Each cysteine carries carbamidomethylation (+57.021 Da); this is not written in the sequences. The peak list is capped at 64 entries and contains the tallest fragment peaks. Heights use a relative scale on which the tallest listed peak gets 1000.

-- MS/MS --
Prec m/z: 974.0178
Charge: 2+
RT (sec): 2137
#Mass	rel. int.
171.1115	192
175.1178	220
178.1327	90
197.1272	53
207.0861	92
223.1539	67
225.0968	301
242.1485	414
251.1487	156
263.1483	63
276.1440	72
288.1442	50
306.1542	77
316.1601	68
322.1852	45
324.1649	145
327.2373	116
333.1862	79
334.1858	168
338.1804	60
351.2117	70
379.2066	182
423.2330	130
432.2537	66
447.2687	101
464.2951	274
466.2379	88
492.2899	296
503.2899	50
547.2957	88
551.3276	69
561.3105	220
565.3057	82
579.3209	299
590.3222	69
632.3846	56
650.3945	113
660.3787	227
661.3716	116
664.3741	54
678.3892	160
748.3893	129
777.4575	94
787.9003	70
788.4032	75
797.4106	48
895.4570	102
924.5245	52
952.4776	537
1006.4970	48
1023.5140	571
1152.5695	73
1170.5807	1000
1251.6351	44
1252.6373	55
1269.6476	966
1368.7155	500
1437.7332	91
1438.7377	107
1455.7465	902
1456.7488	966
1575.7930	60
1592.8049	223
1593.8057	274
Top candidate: IGAIHSVVFAGFSASAVSAR (confidence 0.99)
Elemental formula: C88H139N25O25
Share of listed intensity explained: 89%
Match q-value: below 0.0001
Source protein: Acetate--CoA ligase (Fjoh_2859, A5FFY2)
Species: Flavobacterium johnsoniae
Measured neutral mass: 1946.021 Da
Matched peaks:
  175.12 y1
  333.19 y3
  432.25 y4
  503.29 y5
  590.32 y6
  748.39 y8
  895.46 y9
  952.48 y10
  1023.51 y11
  1170.58 y12
  1269.65 y13
  1368.72 y14
  1455.75 y15
  1592.80 y16
  171.11 b2
  242.15 b3
  492.29 b5
  579.32 b6
  678.39 b7
  777.46 b8
  924.52 b9
  316.16 y3-NH3
  1006.50 y11-NH3
  1152.57 y12-H2O
  1251.64 y13-H2O
  1437.73 y15-H2O
  1575.79 y16-NH3
  787.90 y16-H2O++
  561.31 b6-H2O
  660.38 b7-H2O
  464.30 a5
  551.33 a6
  650.39 a7
  207.09 internal-HS-H2O
  223.15 internal-IH-CO
  225.10 internal-HS
  251.15 internal-IH
  306.15 internal-HSV-H2O
  322.19 internal-AIH
  324.16 internal-HSV
  338.18 internal-IHS
  379.21 internal-GAIH
  423.23 internal-HSVV
  788.40 y16-H2O++ isotope
  1252.64 y13-H2O isotope
  1438.74 y15-H2O isotope
  1456.75 y15 isotope
  1593.81 y16 isotope

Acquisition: Source organism: Flavobacterium johnsoniae UW101. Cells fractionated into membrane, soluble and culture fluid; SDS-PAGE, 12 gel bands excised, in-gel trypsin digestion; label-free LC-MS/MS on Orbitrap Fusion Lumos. The digest was prepared with trypsin. The instrument in this experiment was Orbitrap Fusion Lumos.